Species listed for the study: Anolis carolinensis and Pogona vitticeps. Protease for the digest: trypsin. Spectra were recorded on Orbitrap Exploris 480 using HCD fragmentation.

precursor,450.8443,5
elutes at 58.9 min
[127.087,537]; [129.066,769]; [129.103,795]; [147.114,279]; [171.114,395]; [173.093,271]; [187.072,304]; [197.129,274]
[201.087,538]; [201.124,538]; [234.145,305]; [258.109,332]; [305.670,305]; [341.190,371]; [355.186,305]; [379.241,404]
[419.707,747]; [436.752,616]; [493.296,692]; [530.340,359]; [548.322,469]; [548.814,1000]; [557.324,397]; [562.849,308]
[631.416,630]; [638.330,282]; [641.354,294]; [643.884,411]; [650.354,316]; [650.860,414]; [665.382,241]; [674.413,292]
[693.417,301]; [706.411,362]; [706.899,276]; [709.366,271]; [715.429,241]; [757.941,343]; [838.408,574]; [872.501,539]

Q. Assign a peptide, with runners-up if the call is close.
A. KHADSVAELGEQIDNLQRVK
Confidence: 99%

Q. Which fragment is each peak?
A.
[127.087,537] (?); [129.066,769] (?); [129.103,795] (y1-H2O+); [147.114,279] (y1+); [171.114,395] (int. VA); [173.093,271] (int. AE-CO); [187.072,304] (int. AD); [197.129,274] (?)
[201.087,538] (int. AE); [201.124,538] (?); [234.145,305] (?); [258.109,332] (int. EQ); [305.670,305] (?); [341.190,371] (?); [355.186,305] (b7++); [379.241,404] (y6++)
[419.707,747] (b8++); [436.752,616] (y7++); [493.296,692] (y8++); [530.340,359] (y4+); [548.322,469] (y9-H2O++); [548.814,1000] (y9-NH3++); [557.324,397] (y9++); [562.849,308] (?)
[631.416,630] (?); [638.330,282] (b6+); [641.354,294] (y11-H2O++); [643.884,411] (?); [650.354,316] (y11++); [650.860,414] (y11++ 13C); [665.382,241] (?); [674.413,292] (?)
[693.417,301] (?); [706.411,362] (?); [706.899,276] (y12++); [709.366,271] (b7+); [715.429,241] (?); [757.941,343] (?); [838.408,574] (b8+); [872.501,539] (y7+)

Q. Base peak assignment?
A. The peak at m/z 548.814 comes from y9-NH3++, that is, the last 9 residues (QIDNLQRVK), charge 2+ after loss of ammonia.